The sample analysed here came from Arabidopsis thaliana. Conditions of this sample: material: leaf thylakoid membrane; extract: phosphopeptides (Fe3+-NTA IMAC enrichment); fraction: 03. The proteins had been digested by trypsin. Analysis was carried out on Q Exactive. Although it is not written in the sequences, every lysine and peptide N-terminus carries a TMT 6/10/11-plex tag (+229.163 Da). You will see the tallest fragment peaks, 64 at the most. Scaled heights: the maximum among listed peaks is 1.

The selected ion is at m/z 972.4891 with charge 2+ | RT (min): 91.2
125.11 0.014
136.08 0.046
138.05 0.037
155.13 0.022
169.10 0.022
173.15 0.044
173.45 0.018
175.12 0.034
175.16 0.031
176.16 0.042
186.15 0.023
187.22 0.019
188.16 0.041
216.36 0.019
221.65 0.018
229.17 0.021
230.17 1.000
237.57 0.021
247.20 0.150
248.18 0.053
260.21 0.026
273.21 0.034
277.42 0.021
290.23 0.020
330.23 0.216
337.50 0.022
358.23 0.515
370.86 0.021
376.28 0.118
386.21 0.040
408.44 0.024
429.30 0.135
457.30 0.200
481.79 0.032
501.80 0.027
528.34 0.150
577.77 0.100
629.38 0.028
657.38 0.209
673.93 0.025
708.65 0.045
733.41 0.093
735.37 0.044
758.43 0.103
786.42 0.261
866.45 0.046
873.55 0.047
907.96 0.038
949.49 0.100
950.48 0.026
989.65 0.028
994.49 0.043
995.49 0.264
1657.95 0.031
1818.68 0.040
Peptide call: QVAEEYPYKDDE
P(correct): 0.99
Molecular formula: C81[13C]8H132N16[15N]2O30 | Error: +3.6 ppm | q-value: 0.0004 | Precursor neutral mass: 1942.964 Da | Order taken from the database: P7-Y8, K9-E12
Peak annotations: 735.37 y4, 995.49 y6, 358.23 b1, 457.30 b2, 528.34 b3, 657.38 b4, 786.42 b5, 949.49 b6, 330.23 a1, 429.30 a2, 629.38 a4, 758.43 a5, 733.41 PYKD internal, 136.08 Y immonium, 230.17 whole tag